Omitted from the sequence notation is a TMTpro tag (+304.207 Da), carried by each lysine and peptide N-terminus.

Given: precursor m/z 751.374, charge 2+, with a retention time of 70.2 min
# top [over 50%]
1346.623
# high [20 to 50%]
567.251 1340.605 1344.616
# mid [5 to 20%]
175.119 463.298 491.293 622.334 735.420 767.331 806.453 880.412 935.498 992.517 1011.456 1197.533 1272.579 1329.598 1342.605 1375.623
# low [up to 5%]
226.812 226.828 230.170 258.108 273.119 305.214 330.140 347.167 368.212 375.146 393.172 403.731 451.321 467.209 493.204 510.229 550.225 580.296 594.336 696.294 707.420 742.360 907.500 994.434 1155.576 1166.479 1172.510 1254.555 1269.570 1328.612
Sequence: WMIAEGYGDR (prob. 0.99)
Chemical formula: C61[13C]7H101N15[15N]2O19S
Monoisotopic mass: 1500.7356 Da
Bond coverage: 8 of 9
Measured neutral mass: 1500.733 Da
Residues the ladder does not order: G8-D9
What each peak is:
175.119 → y1+
347.167 → y3+
510.229 → y4+
567.251 → y5+
696.294 → y6+
767.331 → y7+
880.412 → y8+
1011.456 → y9+
491.293 → b1+
622.334 → b2+
735.420 → b3+
806.453 → b4+
935.498 → b5+
992.517 → b6+
1155.576 → b7+
273.119 → y2-NH3+
330.140 → y3-NH3+
493.204 → y4-NH3+
550.225 → y5-NH3+
994.434 → y9-NH3+
463.298 → a1+
594.336 → a2+
707.420 → a3+
907.500 → a5+
258.108 → int AEG
305.214 → tag ion

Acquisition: The proteins had been digested by trypsin. Spectra from Orbitrap Fusion Lumos.